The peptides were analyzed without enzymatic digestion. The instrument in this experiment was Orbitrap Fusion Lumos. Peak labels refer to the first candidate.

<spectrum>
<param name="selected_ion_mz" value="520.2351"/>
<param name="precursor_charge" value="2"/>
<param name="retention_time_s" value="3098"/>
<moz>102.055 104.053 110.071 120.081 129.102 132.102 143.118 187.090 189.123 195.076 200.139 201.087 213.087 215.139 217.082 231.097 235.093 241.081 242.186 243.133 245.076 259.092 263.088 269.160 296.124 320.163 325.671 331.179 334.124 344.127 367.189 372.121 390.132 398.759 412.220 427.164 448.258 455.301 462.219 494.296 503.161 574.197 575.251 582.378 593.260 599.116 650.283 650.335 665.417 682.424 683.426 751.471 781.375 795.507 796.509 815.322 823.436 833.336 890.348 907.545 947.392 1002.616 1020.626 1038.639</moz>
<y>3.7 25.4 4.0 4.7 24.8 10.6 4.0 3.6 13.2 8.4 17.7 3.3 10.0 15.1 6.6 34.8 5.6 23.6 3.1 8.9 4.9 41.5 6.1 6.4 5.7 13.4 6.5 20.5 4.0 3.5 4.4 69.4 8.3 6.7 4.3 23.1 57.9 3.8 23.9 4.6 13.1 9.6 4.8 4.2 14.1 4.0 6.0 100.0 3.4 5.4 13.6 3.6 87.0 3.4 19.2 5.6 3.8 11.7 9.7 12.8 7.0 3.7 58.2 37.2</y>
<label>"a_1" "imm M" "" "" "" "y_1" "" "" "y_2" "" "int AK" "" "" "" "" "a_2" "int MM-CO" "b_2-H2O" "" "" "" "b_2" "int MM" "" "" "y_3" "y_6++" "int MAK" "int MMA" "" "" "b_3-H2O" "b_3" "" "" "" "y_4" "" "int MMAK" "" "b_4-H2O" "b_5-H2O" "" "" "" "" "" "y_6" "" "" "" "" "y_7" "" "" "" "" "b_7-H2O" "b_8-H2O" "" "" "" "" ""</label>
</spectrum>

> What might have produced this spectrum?
EEMMAKMGL
Estimated probability: 99%
Could also be: none close

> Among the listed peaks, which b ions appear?
b2 and b3.

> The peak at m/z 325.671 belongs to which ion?
At m/z 325.671 the ion is y_6++, which denotes the last 6 residues (MAKMGL), charge 2+.